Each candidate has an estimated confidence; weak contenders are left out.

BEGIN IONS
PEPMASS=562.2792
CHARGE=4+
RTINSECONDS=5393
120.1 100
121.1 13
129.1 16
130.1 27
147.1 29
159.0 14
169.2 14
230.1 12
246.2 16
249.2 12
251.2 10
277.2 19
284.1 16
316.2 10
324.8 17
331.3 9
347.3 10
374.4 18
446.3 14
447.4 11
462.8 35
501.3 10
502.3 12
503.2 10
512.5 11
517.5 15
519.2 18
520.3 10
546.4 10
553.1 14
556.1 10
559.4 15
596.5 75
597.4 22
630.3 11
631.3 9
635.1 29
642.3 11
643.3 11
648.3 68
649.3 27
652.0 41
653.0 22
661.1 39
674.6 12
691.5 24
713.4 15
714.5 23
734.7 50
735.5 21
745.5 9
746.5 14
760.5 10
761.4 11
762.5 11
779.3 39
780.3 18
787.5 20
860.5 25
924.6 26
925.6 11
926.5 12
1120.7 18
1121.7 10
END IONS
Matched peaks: y1 at 147.1; y2 at 246.2; y6 at 787.5; y7 at 924.6; y7^2 at 462.8; y8^2 at 512.5; y9 at 1120.7; y10^2 at 596.5; y11^2 at 661.1; y12^2 at 734.7; b4 at 519.2; b5 at 648.3; b5^2 at 324.8; b6 at 779.3; b7 at 926.5; y1-NH3 at 130.1; y11-H2O^2 at 652.0; b5-H2O at 630.3; immonium F at 120.1; immonium W at 159.0; b5 M+1 at 649.3; b6 M+1 at 780.3; y7 M+1 at 925.6; y9 M+1 at 1121.7
Rank 1: KDM[+15.9949]QEMFEAPVHLELWVK (confident, 99%)
Modified residues: oxidation on M3
Theoretical neutral mass: 2245.0911 Da
Precursor error: -1.5 ppm
Explained intensity: 56%
Bond coverage: 11 of 17

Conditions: Protease: trypsin. Fragmentation was carried out by HCD, with Orbitrap Fusion as the instrument. Fragment masses are of low resolution, good to about 0.5 m/z.